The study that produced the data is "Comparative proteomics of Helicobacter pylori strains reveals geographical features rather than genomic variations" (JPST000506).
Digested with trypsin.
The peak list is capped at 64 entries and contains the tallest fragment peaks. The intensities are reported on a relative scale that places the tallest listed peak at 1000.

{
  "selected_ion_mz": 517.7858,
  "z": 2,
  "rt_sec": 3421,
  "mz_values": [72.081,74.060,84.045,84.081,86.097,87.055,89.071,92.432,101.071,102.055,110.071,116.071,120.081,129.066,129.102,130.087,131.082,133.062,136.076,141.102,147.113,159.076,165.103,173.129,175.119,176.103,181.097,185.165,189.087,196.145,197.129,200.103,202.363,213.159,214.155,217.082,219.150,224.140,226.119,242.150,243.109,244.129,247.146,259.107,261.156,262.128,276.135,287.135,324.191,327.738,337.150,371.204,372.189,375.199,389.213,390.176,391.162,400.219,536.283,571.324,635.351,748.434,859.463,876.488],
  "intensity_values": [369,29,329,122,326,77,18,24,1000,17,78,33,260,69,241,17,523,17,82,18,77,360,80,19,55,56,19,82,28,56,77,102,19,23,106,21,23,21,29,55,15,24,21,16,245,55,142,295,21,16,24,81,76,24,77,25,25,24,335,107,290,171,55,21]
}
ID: SAQIVFQNK
Estimated confidence: 0.99
Backbone bonds with an ion: 7 of 8; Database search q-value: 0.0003; From protein: Probable septum site-determining protein MinC (minC, O25693); Residues: 155-163; Taxon: Helicobacter pylori; Measured neutral mass: 1033.557 Da
Matched peaks:
- 72.081: imm. V
- 84.045: imm. Q-NH3
- 84.081: imm. K-NH3
- 86.097: imm. L/I
- 87.055: imm. N
- 101.071: imm. Q
- 120.081: imm. F
- 129.102: y1-H2O
- 130.087: y1-NH3
- 131.082: a2
- 147.113: y1
- 159.076: b2
- 185.165: internal-IV-CO
- 200.103: internal-AQ
- 213.159: internal-IV
- 214.155: internal-QI-CO
- 219.150: internal-VF-CO
- 242.150: internal-QI
- 243.109: internal-QN
- 244.129: y2-NH3
- 247.146: internal-VF
- 261.156: y2
- 276.135: internal-FQ
- 287.135: b3
- 371.204: y3-H2O
- 372.189: y3-NH3
- 389.213: y3
- 390.176: internal-FQN
- 400.219: b4
- 536.283: y4
- 635.351: y5
- 748.434: y6
- 859.463: y7-NH3
- 876.488: y7